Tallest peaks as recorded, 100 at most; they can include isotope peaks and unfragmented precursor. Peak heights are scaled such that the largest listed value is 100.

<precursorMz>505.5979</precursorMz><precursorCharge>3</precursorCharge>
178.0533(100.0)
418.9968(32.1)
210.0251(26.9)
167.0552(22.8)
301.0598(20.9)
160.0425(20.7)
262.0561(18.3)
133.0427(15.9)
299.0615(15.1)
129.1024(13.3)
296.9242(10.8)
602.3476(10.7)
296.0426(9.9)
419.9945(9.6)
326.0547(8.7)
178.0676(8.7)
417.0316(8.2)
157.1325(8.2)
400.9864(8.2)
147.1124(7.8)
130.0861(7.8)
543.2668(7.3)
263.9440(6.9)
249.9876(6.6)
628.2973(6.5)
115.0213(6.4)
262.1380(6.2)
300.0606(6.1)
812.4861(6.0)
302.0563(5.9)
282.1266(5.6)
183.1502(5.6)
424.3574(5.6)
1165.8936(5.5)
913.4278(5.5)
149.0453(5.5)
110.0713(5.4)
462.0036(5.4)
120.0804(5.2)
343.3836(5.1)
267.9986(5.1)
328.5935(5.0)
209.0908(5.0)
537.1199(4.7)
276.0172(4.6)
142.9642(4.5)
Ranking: {"NKYHC(cam)PIINLDK": "90%"}
PTMs: carbamidomethylation on C5
Elemental formula: C67H107N19O19S
Error: +0.5 ppm
Intensity explained: 16%
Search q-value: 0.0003
Protein match: Large ribosomal subunit protein uL15/eL18 domain-containing protein (CHLRE_02g115200v5, A8I2T0)
Position in protein: 66-77
Protein's organism: Chlamydomonas reinhardtii
Observed mass: 1513.772 Da
Residues whose order the peaks leave open: N1-H4, P6-I7, I8-L10
Fragment ions:
ion	m/z
y1	147.1124
y2	262.1380
y5	602.3476
y7	812.4861
b4	543.2668
b7	913.4278
y1-H2O	129.1024
y1-NH3	130.0861
Imm-H	110.0713
Imm-C(cam)	133.0427

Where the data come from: The sample material stems from Chlamydomonas reinhardtii. The study characterises the mitochondrial ribosome of the green alga Chlamydomonas reinhardtii by biochemistry, cryo-EM, cryo-ET and amiRNA knockdowns. Mitoribosomes were isolated from purified mitochondria by sucrose density gradients, and gradient fractions were analysed by nanoLC-MS/MS to identify their protein composition. Only one run is deposited here. The proteins underwent trypsin digestion. The peptides were measured on Q Exactive.